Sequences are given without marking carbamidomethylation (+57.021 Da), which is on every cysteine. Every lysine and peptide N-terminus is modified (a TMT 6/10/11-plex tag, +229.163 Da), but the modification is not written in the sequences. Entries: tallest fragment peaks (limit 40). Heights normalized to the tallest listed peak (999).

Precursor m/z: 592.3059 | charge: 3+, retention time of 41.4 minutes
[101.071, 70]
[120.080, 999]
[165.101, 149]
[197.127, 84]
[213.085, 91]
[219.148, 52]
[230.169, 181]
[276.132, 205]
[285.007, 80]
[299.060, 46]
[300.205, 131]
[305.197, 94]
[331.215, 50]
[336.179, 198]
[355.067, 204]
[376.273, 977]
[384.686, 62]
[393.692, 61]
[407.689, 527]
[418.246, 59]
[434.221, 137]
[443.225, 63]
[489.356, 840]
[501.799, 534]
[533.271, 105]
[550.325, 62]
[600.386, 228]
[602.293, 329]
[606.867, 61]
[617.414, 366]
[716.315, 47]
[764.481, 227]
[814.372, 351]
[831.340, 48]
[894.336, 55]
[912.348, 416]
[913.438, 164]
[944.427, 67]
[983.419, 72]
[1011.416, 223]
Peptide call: TSDS[Phospho]PDVFQIK
P(correct): 0.99
Other candidates: none
Molecular formula: C70[13C]8H126N15[15N]2O27P
Calculated monoisotopic mass: 1773.8956 Da
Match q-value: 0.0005
Protein: Pyrroline-5-carboxylate reductase 3 (pycr3, Q5SPD7)
Peaks accounted for: 101.07 = imm. Q | 120.08 = imm. F | 213.09 = internal-PD | 230.17 = tag ion | 276.13 = internal-FQ | 331.22 = b1 | 376.27 = y1 | 418.25 = b2 | 489.36 = y2 | 533.27 = b3 | 600.39 = y3-NH3 | 602.29 = b4-H3PO4 | 617.41 = y3 | 764.48 = y4 | 814.37 = b6-H3PO4 | 894.34 = b6-H2O | 912.35 = b6 | 913.44 = b7-H3PO4 | 983.42 = a7 | 1011.42 = b7

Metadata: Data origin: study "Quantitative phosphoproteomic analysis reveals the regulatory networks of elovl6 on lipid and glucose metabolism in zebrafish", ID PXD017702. Sample source (organism): Danio rerio. The protease used was trypsin. Peptides were fragmented with HCD and the spectra were recorded on Q Exactive Plus.